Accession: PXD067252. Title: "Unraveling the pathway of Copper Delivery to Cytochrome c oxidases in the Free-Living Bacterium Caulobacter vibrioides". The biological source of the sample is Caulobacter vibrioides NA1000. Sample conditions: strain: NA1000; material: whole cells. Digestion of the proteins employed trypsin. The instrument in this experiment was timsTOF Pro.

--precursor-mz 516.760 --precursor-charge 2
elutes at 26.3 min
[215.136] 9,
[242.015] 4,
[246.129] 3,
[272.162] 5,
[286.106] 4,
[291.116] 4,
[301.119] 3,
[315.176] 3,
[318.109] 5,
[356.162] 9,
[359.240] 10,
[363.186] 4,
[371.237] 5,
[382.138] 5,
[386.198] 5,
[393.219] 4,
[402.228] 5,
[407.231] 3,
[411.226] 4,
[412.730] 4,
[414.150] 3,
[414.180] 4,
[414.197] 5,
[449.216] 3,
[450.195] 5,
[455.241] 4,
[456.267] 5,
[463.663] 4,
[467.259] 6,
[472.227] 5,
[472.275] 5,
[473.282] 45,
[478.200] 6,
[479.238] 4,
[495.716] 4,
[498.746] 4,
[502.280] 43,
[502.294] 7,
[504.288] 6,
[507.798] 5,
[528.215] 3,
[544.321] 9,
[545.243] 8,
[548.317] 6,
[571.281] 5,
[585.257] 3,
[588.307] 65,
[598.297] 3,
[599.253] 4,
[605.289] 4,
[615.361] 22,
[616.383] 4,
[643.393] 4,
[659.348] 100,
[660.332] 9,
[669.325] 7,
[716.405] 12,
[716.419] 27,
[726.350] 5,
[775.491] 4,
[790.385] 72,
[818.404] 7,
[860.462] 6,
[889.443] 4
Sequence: GDGSTIMVPR
Assignment confidence: probable
Mods: none
Formula: C42H73N13O15S
Calculated monoisotopic mass: 1031.5070 Da
Explained intensity: 18%
Bond coverage: 6 of 9
Observed mass: 1031.505 Da
Peak assignments: 502.280: y_4, 716.419: y_6, 615.361: y_5, 860.462: y_8, 402.228: y_7++, 371.237: y_3, 393.219: y_7-H2O++, 479.238: y_9-H2O++
Probably mixed in: EIMADNLAR [z=2] - 359.240: y_3, 473.282: y_4, 588.307: y_5, 659.348: y_6, 790.385: y_7